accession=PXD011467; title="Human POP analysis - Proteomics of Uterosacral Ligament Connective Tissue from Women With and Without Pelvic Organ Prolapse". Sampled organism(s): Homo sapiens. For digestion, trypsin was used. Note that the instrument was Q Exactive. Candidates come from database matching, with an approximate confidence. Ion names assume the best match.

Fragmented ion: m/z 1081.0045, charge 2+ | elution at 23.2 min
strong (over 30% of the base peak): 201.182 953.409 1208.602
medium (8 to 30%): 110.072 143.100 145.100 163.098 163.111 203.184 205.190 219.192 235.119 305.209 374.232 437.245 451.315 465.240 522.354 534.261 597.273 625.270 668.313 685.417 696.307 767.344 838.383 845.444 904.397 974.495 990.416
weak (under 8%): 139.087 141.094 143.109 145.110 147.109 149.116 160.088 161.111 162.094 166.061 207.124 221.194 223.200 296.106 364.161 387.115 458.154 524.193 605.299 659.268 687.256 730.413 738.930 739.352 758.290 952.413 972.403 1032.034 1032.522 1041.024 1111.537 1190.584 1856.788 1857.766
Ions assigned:
110.072,Imm-H
207.124,internal PH-CO
235.119,internal PH
305.209,intact tag
364.161,internal PHE
437.245,a(1)+
451.315,y(1)+
465.240,b(1)+
522.354,y(2)+
524.193,internal PHEC[+57.0215]
597.273,a(2)+
625.270,b(2)+
668.313,a(3)+
685.417,y(3)+
687.256,internal PHEC[+57.0215]Y
696.307,b(3)+
739.352,a(4)+
758.290,internal PHEC[+57.0215]YA
767.344,b(4)+
838.383,b(5)+
845.444,y(4)+
953.409,b(6)+
974.495,y(5)+
1111.537,y(6)+
1190.584,y(7)-H2O+
1208.602,y(7)+
Leading candidate: [+304.2054]-C[+57.0215]C[+57.0215]AAADPHEC[+57.0215]YAK[+304.2054]
Posterior probability: 99%
Alternatives: none close
Elemental formula: C76[13C]14H141N25[15N]2O28S3; Calculated mass: 2160.0012 Da; Bond coverage: 12 of 12; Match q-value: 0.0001; Source protein: Albumin (ALB, P02768); Residues: 384-396; Organism: Homo sapiens; Precursor neutral mass: 2159.994 Da; Order taken from the database: none